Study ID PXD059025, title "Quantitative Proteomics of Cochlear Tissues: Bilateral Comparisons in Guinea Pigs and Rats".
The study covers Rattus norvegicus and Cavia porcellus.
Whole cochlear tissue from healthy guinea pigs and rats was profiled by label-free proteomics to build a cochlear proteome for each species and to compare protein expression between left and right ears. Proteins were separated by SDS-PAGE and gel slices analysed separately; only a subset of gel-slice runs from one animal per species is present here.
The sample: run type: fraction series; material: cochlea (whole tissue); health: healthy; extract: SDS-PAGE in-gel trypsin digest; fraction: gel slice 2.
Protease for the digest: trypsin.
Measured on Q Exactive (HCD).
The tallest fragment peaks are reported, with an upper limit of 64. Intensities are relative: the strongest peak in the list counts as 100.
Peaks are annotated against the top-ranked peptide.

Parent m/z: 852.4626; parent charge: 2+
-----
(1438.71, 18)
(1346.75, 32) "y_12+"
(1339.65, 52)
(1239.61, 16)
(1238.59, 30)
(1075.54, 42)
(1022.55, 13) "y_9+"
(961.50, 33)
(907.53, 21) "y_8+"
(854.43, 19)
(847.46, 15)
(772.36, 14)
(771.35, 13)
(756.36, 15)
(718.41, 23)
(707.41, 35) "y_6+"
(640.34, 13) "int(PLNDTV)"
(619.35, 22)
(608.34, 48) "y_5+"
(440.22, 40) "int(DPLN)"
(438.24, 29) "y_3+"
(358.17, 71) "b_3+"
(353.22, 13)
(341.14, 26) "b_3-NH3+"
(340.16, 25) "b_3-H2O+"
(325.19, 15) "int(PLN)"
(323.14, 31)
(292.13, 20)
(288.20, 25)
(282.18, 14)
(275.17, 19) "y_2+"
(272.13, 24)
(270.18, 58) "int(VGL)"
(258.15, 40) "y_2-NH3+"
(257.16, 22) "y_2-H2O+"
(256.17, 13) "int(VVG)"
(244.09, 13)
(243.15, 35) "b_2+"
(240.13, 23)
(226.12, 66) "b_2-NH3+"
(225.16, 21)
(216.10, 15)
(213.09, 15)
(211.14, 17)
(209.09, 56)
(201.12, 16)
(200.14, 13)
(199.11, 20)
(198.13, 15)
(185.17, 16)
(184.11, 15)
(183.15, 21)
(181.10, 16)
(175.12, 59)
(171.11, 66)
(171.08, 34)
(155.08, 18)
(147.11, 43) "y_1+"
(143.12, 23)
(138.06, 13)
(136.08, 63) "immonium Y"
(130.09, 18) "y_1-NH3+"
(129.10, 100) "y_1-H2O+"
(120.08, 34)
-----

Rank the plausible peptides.
NKDPLNDTVVGLYQK
ID confidence: secure, 99%
Competing matches: -

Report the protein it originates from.
Myosin-2 (Myh2, H0V2N7, Cavia porcellus), residues 601 to 615 (other genes whose proteins hold it: 1).

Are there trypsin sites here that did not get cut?
1 skipped, after K2.